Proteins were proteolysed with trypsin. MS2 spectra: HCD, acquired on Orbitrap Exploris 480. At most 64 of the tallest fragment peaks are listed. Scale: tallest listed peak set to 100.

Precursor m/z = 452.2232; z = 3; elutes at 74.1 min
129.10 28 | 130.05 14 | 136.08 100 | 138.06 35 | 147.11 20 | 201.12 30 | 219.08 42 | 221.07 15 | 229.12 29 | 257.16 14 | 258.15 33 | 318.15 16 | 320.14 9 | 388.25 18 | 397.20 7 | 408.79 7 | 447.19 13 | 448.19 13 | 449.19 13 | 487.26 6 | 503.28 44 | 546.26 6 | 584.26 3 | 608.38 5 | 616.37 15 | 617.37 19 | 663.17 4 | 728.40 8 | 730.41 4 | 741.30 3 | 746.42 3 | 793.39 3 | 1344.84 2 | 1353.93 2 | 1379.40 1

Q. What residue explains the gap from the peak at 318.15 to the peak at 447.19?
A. The residue matching the gap of 129.04 is glutamate (E), residue mass 129.04.

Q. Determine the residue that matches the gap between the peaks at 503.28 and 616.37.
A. A gap of 113.09 fits leucine or isoleucine (L/I), residue mass 113.08.

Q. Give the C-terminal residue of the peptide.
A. K, that is, lysine.

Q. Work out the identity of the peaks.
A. 147.11 = y1+ | 388.25 = y3+ | 503.28 = y4+ | 616.37 = y5+ | 219.08 = b2+ | 318.15 = b3+ | 447.19 = b4+ | 129.10 = y1-H2O+ | 257.16 = y2-H2O+ | 258.15 = y2-NH3+ | 546.26 = b5-CH4SO+ | 201.12 = int. VE-CO | 229.12 = int. VE | 136.08 = imm. Y

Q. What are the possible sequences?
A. AM(ox)VEYEIDLQK
Probability: 99%
Close rivals: none found

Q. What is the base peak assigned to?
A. m/z 136.08 is assigned as imm. Y, that is, the immonium ion of tyrosine.

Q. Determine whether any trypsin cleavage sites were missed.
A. No.